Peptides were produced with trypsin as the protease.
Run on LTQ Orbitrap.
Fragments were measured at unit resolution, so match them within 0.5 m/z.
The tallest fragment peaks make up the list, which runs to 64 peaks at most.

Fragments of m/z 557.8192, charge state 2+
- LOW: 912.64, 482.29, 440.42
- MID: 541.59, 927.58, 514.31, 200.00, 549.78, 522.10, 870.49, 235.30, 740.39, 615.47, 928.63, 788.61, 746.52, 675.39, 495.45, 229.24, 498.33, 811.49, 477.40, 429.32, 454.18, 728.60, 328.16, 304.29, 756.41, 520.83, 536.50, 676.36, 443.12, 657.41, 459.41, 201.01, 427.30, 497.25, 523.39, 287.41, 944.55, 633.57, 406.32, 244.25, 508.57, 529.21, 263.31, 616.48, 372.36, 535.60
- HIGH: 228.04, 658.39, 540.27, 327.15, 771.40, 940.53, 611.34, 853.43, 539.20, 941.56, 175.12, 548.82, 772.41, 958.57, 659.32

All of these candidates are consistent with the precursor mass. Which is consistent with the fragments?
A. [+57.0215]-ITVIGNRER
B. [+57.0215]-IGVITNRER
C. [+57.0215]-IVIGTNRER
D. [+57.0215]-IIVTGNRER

Selected: B, [+57.0215]-IGVITNRER. The b and y ion matches total 9 for A, 13 for B, 10 for C and 8 for D.

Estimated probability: 0.90
Ions assigned:
| m/z | ion |
|---|---|
| 175.12 | y1 |
| 228.04 | b2 |
| 304.29 | y2 |
| 327.15 | b3 |
| 440.42 | b4 |
| 523.39 | b5-H2O |
| 548.82 | parent-H2O²⁺ |
| 675.39 | y5 |
| 811.49 | b7 |
| 870.49 | y7-NH3 |
| 940.53 | b8 |
| 944.55 | y8 |